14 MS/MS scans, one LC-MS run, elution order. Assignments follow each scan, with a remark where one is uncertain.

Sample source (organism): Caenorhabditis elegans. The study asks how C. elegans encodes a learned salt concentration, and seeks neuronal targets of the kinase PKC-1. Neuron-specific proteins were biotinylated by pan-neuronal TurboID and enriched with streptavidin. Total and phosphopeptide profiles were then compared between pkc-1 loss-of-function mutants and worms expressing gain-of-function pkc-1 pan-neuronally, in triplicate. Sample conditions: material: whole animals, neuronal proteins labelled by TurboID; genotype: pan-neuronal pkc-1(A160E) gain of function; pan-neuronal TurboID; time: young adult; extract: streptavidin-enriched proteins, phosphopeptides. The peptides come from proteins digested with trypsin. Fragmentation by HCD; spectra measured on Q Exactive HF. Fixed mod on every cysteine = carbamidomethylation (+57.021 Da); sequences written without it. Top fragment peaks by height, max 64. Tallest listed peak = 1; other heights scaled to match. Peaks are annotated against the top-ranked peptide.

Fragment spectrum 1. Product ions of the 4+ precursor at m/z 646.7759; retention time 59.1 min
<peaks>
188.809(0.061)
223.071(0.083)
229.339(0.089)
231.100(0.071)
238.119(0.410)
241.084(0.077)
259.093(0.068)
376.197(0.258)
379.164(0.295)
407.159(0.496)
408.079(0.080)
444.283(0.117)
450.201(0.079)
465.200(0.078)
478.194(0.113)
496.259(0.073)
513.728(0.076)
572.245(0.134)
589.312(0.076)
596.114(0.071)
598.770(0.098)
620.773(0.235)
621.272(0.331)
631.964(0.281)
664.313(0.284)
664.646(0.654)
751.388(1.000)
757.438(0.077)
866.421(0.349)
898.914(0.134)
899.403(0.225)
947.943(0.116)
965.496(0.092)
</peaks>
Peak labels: y(4) (496.259) | y(7) +PSA (751.388) | y(7)²⁺ (376.197) | y(8) +D (866.421) | y(9) +V (965.496) | y(17)²⁺ (898.914) | y(18)³⁺ +P (631.964) | y(19)³⁺ +P (664.313) | b(2) +EE (259.093) | b(2)-H2O (241.084) | b(3)-H2O (408.079) | a(2) (231.100) | y(19)³⁺ 13C (664.646)
Interpretation: EES[Phospho]PAPPPGSHSDNHVDPSASHPR (high)
Modified residues: phosphorylation on S3 | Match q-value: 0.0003 | Source protein: WD_REPEATS_REGION domain-containing protein (dyci-1, O45087) | Location: 75-98 | Neutral mass: 2583.074 Da

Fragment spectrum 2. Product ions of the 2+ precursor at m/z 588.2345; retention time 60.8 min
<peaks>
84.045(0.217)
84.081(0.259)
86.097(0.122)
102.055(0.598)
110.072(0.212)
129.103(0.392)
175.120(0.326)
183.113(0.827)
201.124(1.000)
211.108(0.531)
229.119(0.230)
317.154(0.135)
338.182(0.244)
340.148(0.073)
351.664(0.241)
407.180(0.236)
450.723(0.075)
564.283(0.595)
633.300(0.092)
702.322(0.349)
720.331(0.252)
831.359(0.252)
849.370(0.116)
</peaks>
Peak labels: y(1) +R (175.120) | y(2) +Y (338.182) | y(4) +PE (564.283) | b(2) +EV (229.119) | y(5)-H3PO4 (633.300) | y(5)-H3PO4²⁺ (317.154) | y(6)-H3PO4 (720.331) | y(7)-H3PO4 (849.370) | b(2)-H2O (211.108) | b(3)-H2O (340.148) | a(1) (102.055) | a(2) (201.124) | immonium E-H2O (84.045)
Interpretation: EVESS[Phospho]PEYR (high)
Modified residues: phosphorylation on S5 | Source protein: CBF1-interacting co-repressor CIR N-terminal domain-containing protein (cir-1, G5EBE3) | Location: 329-337 | Neutral mass: 1174.454 Da

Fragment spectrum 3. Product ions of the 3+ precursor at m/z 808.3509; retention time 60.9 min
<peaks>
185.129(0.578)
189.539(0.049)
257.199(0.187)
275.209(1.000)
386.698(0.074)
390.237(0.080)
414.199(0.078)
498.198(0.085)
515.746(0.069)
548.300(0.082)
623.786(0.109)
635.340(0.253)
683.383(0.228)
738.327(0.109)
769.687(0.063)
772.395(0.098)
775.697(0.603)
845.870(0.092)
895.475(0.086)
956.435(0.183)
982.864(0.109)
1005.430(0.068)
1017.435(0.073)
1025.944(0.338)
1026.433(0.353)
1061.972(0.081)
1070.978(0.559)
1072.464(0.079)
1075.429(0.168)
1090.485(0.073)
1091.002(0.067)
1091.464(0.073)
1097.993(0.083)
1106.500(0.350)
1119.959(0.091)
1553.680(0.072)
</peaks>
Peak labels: y(2) +KK (275.209) | y(3) +D (390.237) | y(5) +SA (548.300) | y(6) +S (635.340) | y(7) +H (772.395) | y(7)²⁺ (386.698) | y(9)²⁺ +EE (515.746) | y(11)²⁺ +TD (623.786) | y(17)²⁺ (1005.430) | y(19)²⁺ +GD (1091.464) | y(20)²⁺ +G (1119.959) | b(2) +LA (185.129) | b(5) +GGD (414.199) | b(7) +IR (683.383) | b(9) +PD (895.475) | y(2)-H2O (257.199) | y(17)-H3PO4²⁺ (956.435) | y(20)-H3PO4²⁺ (1070.978) | y(21)-H3PO4²⁺ (1106.500) | b(15)-H3PO4 (1553.680) | b(16)-H3PO4²⁺ (845.870) | b(20)-H3PO4²⁺ (1025.944) | prec-H3PO4³⁺ (775.697)
Interpretation: LAGGDIRPDS[Phospho]DTDEEHSSADKK (high) / LAGGDIRPDSDT[Phospho]DEEHSSADKK (very low)
The fragments leave the site open.
Modified residues: phosphorylation on S10 | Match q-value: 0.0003 | Source protein: Chromo domain-containing protein cec-1 (cec-1, P34618) | Location: 117-138 | Neutral mass: 2422.031 Da

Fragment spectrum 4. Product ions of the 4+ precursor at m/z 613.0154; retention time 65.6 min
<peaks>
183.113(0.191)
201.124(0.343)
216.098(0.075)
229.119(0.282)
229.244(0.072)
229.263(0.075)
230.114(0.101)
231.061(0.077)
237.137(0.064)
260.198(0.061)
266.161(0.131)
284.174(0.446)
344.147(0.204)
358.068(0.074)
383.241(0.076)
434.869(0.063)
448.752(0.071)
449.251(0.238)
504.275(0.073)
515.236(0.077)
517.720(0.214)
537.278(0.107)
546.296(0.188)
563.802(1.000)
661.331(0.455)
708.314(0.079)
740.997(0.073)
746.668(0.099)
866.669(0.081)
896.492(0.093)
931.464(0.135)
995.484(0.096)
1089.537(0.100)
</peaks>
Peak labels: y(2) +HK (284.174) | y(3) +V (383.241) | y(5) +DY (661.331) | y(8) +GNV (931.464) | y(10) +SA (1089.537) | y(14)³⁺ (515.236) | b(2) +LD (229.119) | b(3) +D (344.147) | y(2)-H2O (266.161) | a(2) (201.124) | internal SAG (216.098) | internal DD (231.061) | internal VH (237.137)
Interpretation: LDDAAS[Phospho]PRDHSDSAGNVDYVHK (moderate) / LDDAASPRDHS[Phospho]DSAGNVDYVHK (very low)
The fragments leave the site open.
Source protein: Intermediate Filament Organize (ifo-1, Q20330) | Location: 822-843 | Neutral mass: 2448.032 Da

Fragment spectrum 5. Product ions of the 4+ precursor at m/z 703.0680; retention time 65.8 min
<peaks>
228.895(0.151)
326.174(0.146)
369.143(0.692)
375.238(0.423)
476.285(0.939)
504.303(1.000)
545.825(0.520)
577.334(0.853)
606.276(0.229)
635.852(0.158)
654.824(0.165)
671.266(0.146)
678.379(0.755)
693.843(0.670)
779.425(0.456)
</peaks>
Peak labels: y(3) +VTR (375.238) | y(4) +T (476.285) | y(5) +T (577.334) | y(6) +T (678.379) | y(7) +T (779.425) | internal PVE (326.174)
Interpretation: ES[Phospho]PVESEKSVKHTTET[Phospho]TTTTTVTR (very low) / ES[Phospho]PVESEKS[Phospho]VKHTTETTTTTTVTR (very low) / ES[Phospho]PVES[Phospho]EKSVKHTTETTTTTTVTR (very low) / ES[Phospho]PVESEKSVKHTT[Phospho]ETTTTTTVTR (very low)
The fragments leave the site open.
Neutral mass: 2808.243 Da

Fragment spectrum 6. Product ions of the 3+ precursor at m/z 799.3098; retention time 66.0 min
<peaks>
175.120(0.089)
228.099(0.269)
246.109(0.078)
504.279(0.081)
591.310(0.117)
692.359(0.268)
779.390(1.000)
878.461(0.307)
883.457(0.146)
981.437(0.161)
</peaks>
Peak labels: y(1) +R (175.120) | y(4) +SEI (504.279) | y(5) +S (591.310) | y(6) +T (692.359) | y(7) +S (779.390) | y(8) +V (878.461) | a(3) (246.109)
Interpretation: GDTENRS[Phospho]DGEM[Oxidation]DDVSTSSEIR (low) / GDT[Phospho]ENRSDGEM[Oxidation]DDVSTSSEIR (very low)
The fragments leave the site open.
Source protein: Cullin-4 (cul-4, Q17392) | Location: 40-60 | Neutral mass: 2394.908 Da

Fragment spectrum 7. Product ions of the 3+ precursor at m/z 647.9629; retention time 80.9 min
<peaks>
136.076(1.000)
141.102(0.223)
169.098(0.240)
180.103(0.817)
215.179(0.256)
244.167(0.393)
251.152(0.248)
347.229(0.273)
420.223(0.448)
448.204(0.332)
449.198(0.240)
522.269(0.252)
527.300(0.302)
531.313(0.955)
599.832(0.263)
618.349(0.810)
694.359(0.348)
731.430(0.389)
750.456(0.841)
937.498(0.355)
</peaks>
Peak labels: y(3) +SLK (347.229) | y(5) +PS (531.313) | y(6) +S (618.349) | y(7) +L (731.430)
Interpretation: ARLES[Phospho]QNDGCLSPSSLK (high)
Modified residues: phosphorylation on S5 | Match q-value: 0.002 | Source protein: AMP deaminase (ampd-1, A0A2C9C377) | Location: 249-265 | Neutral mass: 1940.867 Da

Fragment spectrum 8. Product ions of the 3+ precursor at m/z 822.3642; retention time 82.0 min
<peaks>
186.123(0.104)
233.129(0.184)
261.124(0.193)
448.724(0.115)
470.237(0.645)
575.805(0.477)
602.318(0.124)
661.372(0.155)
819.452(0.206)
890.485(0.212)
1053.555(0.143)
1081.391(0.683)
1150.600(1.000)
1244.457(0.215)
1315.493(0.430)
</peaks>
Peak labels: y(6) (661.372) | y(8) +GT (819.452) | y(9) +A (890.485) | y(10) +Y (1053.555) | y(11) +P (1150.600) | y(11)²⁺ (575.805) | b(9) (1081.391) | b(10) +Y (1244.457) | b(11) +A (1315.493) | y(12)-H2O²⁺ (602.318) | b(4)-H3PO4 (470.237) | internal PY-CO (233.129) | internal PY (261.124)
Interpretation: RTET[Phospho]PDDGEYAPYAGTGPGFRK (moderate) / RT[Phospho]ETPDDGEYAPYAGTGPGFRK (very low)
The fragments leave the site open.
Source protein: Protein cab-1 (cab-1, Q93249) | Location: 329-350 | Neutral mass: 2464.071 Da

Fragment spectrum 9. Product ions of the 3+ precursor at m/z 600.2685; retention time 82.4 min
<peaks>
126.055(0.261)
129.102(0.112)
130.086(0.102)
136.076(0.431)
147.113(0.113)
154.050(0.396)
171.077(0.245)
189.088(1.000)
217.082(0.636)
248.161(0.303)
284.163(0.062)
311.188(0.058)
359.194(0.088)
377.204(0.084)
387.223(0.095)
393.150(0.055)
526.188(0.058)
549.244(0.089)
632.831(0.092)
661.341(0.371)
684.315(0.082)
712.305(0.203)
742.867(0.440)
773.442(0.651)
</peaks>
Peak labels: y(1) +K (147.113) | y(2) +T (248.161) | y(3) +E (377.204) | y(7) (773.442) | y(7)²⁺ (387.223) | b(2) +SE (217.082) | y(1)-H2O (129.102) | y(1)-NH3 (130.086) | y(3)-H2O (359.194) | y(12)-H3PO4²⁺ (632.831) | y(13)-H3PO4²⁺ (661.341) | y(14)-H3PO4²⁺ (742.867) | a(2) (189.088) | internal VPS (284.163) | immonium Y (136.076)
Interpretation: SEYGS[Phospho]EGHVPSVIETK (high)
Modified residues: phosphorylation on S5 | Source protein: AO13 ankyrin (unc-44, Q17343) | Location: 3086-3101 | Neutral mass: 1797.784 Da

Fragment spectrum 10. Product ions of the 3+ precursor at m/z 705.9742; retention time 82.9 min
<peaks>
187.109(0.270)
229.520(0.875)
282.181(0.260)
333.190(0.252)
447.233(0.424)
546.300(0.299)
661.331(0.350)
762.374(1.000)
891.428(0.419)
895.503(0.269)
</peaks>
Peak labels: y(3) +ASR (333.190) | y(4) +N (447.233) | y(5) +V (546.300) | y(6) +D (661.331) | y(7) +T (762.374) | y(8) +E (891.428) | b(2) +VS (187.109) | b(3)-H2O (282.181)
Interpretation: VSLADEGVES[Phospho]GTETDVNASR (moderate) / VSLADEGVESGT[Phospho]ETDVNASR (very low) / VS[Phospho]LADEGVESGTETDVNASR (very low)
The fragments leave the site open.
Source protein: Protein bicaudal D homolog (bicd-1, V6CJ04) | Location: 449-468 | Neutral mass: 2114.901 Da

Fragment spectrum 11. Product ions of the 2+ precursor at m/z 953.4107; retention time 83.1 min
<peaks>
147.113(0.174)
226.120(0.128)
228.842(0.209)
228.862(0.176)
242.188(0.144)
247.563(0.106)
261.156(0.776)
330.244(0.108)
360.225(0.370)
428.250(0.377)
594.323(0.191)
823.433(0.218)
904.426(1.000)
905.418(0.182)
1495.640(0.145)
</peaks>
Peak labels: y(1) +K (147.113) | y(2) +N (261.156) | y(3) +V (360.225) | y(5) +SF (594.323) | y(8) +SAA (823.433) | b(2) +KL (242.188) | b(4) +AD (428.250) | y(14)-H3PO4 (1495.640) | prec-H3PO4²⁺ (904.426)
Interpretation: KLADS[Phospho]DEEDSAASFVNK (high)
Modified residues: phosphorylation on S5 | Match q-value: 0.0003 | Source protein: SNU (Yeast Small NUclear ribonucleoprotein associated) homolog (snu-66, O01524) | Location: 135-151 | Neutral mass: 1904.807 Da

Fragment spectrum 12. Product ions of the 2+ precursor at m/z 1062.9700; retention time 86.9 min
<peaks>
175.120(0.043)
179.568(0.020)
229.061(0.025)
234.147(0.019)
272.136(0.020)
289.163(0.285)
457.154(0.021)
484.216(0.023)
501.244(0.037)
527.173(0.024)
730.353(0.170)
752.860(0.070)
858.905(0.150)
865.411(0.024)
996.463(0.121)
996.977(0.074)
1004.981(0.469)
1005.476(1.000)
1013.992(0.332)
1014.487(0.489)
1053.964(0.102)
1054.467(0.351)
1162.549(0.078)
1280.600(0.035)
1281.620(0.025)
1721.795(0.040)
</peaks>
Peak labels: y(1) +R (175.120) | y(2) +N (289.163) | y(4) +PD (501.244) | y(6) +QT (730.353) | y(10) (1162.549) | y(13)²⁺ +RAD (752.860) | y(15)²⁺ +PD (858.905) | y(2)-NH3 (272.136) | y(4)-NH3 (484.216) | b(8)-H3PO4 (865.411) | prec-H3PO4²⁺ (1013.992) | prec-H2O²⁺ (1053.964) | prec-NH3²⁺ (1054.467) | prec-H3PO4²⁺ 13C (1014.487)
Interpretation: QIS[Phospho]PDRADAFVDQTPDNR (high)
Modified residues: phosphorylation on S3 | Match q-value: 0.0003 | Source protein: Splicing factor 3B subunit 1 domain-containing protein (sftb-1, G5EEQ8) | Location: 132-149 | Neutral mass: 2123.925 Da

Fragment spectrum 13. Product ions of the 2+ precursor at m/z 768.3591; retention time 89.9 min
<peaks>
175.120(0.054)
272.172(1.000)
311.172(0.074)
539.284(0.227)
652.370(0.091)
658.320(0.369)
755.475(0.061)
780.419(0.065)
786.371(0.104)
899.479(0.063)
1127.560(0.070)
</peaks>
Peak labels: y(1) +R (175.120) | y(2) +P (272.172) | y(6) (658.320) | y(7) +Q (786.371) | y(10) +DLL (1127.560) | b(4)-H3PO4 (311.172) | b(6)-H3PO4 (539.284) | b(7)-H3PO4 (652.370) | b(8)-H3PO4 (780.419)
Interpretation: AAS[Phospho]VDLLQPSSDPR (high)
Modified residues: phosphorylation on S3 | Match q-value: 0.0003 | Neutral mass: 1534.704 Da

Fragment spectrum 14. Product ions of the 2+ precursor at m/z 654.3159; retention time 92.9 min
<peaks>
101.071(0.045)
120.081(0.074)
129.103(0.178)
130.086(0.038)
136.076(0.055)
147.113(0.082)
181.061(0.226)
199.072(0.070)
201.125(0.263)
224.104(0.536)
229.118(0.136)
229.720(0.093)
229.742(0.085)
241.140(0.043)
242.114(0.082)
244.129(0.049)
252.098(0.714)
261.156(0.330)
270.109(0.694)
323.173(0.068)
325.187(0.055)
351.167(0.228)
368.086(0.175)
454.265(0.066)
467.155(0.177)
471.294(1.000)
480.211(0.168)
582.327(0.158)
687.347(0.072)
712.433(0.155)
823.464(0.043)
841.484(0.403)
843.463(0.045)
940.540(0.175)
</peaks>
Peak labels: y(1) +K (147.113) | y(2) +N (261.156) | y(4) +PL (471.294) | y(6) +LQ (712.433) | y(7) +E (841.484) | y(8) +V (940.540) | b(3) +[Acetyl]-SS[Phospho]A (368.086) | b(4) +V (467.155) | y(1)-H2O (129.103) | y(1)-NH3 (130.086) | y(2)-NH3 (244.129) | y(4)-NH3 (454.265) | y(5)-NH3 (582.327) | y(7)-H2O (823.464) | b(2)-H3PO4 (199.072) | b(3)-H3PO4 (270.109) | internal VE-CO (201.125) | internal VE (229.118) | internal PLN (325.187) | immonium Q (101.071)
Interpretation: [Acetyl]-SS[Phospho]AVELQPLNK (moderate) / [Acetyl]-S[Phospho]SAVELQPLNK (very low)
The fragments leave the site open.
Source protein: Equilibrative nucleoside transporter 1 (ent-1, G5EDJ3) | Location: 2-12 | Neutral mass: 1306.617 Da